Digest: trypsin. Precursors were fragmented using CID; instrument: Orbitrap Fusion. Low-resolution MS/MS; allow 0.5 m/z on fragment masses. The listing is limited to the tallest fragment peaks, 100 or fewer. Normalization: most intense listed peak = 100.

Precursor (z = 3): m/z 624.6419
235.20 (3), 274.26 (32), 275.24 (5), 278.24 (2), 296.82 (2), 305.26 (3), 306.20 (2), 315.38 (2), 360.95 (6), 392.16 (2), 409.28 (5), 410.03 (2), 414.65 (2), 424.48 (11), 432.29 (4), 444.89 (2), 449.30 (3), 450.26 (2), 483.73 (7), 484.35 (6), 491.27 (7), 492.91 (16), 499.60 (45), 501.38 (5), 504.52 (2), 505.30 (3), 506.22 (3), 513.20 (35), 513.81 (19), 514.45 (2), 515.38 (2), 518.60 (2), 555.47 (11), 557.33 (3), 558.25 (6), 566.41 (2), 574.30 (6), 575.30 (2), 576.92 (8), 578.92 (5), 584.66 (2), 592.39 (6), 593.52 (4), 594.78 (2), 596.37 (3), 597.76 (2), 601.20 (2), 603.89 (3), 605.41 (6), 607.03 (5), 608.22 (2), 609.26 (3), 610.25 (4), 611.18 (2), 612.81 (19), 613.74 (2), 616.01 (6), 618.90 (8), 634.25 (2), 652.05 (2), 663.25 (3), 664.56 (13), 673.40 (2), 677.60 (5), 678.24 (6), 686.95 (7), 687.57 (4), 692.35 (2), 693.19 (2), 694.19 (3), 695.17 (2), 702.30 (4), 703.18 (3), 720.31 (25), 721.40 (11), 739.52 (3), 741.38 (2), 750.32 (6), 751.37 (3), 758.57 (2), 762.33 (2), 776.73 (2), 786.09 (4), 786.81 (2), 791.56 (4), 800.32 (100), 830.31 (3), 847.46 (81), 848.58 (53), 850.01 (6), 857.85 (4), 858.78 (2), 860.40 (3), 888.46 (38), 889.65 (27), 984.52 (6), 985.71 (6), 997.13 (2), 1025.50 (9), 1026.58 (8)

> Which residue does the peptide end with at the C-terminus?
Arginine, symbol R.

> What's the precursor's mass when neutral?
The m/z less the proton mass (1.00728), all multiplied by 3, is 1870.904 Da.

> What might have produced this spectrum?
  (tmt)-AMC(cam)QPAHPSYPEVR, almost certain, 99%

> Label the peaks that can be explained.
y2 (274.26), y7++ (424.48), b2 (432.29), y8++ (492.91), b7++ (513.20), b3-H2O (574.30), b3-H2O M+1 (575.30), y10++ (576.92), b3 (592.39), prec-H2O+++ (618.90), b4-H2O (702.30), b4 (720.31), b4 M+1 (721.40), y6 (750.32), y6 M+1 (751.37), b12++ or b5-NH3 (800.32), y7 (847.46), y7 M+1 (848.58), b6 (888.46), b6 M+1 (889.65), y8 (984.52), b7 (1025.50)